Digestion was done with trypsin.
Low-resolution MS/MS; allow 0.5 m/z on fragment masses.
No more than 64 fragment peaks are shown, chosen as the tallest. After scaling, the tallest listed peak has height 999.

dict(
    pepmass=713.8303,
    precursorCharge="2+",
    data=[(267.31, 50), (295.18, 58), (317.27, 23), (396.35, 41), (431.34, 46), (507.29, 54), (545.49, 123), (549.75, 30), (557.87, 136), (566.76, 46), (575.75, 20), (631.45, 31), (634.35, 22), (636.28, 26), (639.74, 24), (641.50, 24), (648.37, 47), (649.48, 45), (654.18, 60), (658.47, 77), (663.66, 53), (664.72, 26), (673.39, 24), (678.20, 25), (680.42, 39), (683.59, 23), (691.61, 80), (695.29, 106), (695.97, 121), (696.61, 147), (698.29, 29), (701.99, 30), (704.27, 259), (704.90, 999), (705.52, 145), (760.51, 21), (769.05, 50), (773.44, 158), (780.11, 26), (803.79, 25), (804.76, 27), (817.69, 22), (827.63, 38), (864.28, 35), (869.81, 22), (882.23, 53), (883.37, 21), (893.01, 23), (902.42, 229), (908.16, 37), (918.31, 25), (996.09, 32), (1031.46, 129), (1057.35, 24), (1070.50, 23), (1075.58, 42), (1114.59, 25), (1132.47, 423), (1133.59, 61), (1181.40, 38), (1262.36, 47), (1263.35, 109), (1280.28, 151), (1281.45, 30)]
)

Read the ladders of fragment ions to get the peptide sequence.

The precursor is at m/z 713.8303, its charge is 2+, and its neutral mass is 1425.646 Da.

y ladder, starting at 19.018 for water plus a proton, read from the C-terminus:
y ion 317.27: +298.25 = a gap of unknown composition
y ion 431.34: +114.07 = N
y ion 545.49: +114.15 = N
y ion 658.47: +112.98 = L/I
y ion 773.44: +114.97 = D
y ion 902.42: +128.98 = E
y ion 1031.46: +129.04 = E
y ion 1132.47: +101.01 = T
MH+ exceeds the last y ion by 294.18, corresponding to possibly F + F, or F + M(+15.99), or M + Y, or M(+15.99) + M(+15.99) (order not shown)

The b series is read from the N-terminus and starts from a proton (1.007):
b2 295.18: +294.17 = possibly F + F, or F + M(+15.99), or M + Y, or M(+15.99) + M(+15.99) (order not shown)
b ion 654.18: +359.00 = a gap of unknown composition
b ion 882.23: +228.05 = possibly D + L/I, or E + V, or M + P, or N + N (order not shown)
b ion 1181.40: +299.17 = possibly L/I + W (order not shown)
b ion 1280.28: +98.88 = V
Spacing between the final b ion and MH+ minus water: 128.36 = K/Q

Between the cleavages of b 1181.40 and y 317.27, by the precursor mass: 71.01 = A

Sequence with mass gaps: {294.17}TEEDLNNAV(K/Q). Read L as L or I.

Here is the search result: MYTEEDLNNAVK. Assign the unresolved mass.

294.17: MY, 294.104 by calculation
Its calculated mass is 1425.645 Da, and the precursor gives 1425.646.

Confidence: 0.99
Labelled peaks:
ion	m/z
b(2)	295.18
y(3)	317.27
y(4)	431.34
y(5)	545.49
y(10)-H2O++	557.87
y(10)++	566.76
b(5)-H2O	636.28
y(11)++	648.37
b(5)	654.18
y(6)	658.47
p-H2O++	704.90
y(7)	773.44
b(7)-H2O	864.28
b(7)	882.23
b(7) isotope	883.37
y(8)	902.42
y(9)	1031.46
y(10)-H2O	1114.59
y(10)	1132.47
y(10) isotope	1133.59
b(10)	1181.40
b(11)-H2O	1262.36
b(11)-NH3	1263.35
b(11)	1280.28
b(11) isotope	1281.45